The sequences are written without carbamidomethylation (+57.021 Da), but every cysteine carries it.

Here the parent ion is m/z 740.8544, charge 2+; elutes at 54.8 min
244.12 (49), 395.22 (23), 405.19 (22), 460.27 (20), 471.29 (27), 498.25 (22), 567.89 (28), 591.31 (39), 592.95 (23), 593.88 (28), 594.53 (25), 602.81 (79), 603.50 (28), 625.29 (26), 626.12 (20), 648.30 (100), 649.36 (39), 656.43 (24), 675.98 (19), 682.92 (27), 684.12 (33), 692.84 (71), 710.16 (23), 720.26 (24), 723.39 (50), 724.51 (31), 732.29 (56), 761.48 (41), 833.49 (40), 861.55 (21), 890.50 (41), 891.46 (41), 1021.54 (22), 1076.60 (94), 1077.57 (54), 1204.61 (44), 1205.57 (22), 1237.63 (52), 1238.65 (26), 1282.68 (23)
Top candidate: IYQGEEIGMTDPK
How sure: 99%
Formula: C64H101N15O23S
Matched intensity: 60%
Protein match: Alpha,alpha-phosphotrehalase (HNR31_002610, A0A7W0C0L9)
Position in protein: 366-378
Protein's organism: Thermaerobacillus caldiproteolyticus
Stretches of unproven order: I1-Y2, G4-E5, G8-M9, T10-D11, P12-K13
Labelled peaks: y2 at 244.12 | b3 at 405.19 | y4 at 460.27 | y5 or b5 at 591.31 | y11-H2O^2 at 593.88 | y11^2 at 602.81 | y6 at 648.30 | y6 iso1 at 649.36 | b6 at 720.26 | parent-H2O^2 at 732.29 | y7 at 761.48 | b7 at 833.49 | y8 at 890.50 | b9 at 1021.54 | y10 at 1076.60 | y10 iso1 at 1077.57 | y11 at 1204.61 | y11 iso1 at 1205.57 | b11 at 1237.63 | b11 iso1 at 1238.65

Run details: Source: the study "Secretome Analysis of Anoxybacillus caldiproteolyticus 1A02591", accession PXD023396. Sample source (organism): Thermaerobacillus caldiproteolyticus. Experimental condition: strain: 1A02591; material: culture supernatant (secretome); medium: casein medium (0.3% casein, 0.2% yeast extract, artificial seawater, pH 7.5); time: 12 h growth at 55°C; extract: TCA/acetone precipitated proteins, trypsin digest; genome: JAEILW000000000. Digestion: trypsin. Fragmentation was carried out by CID, with LTQ Orbitrap Elite as the instrument. Fragment m/z values are accurate only to about 0.5.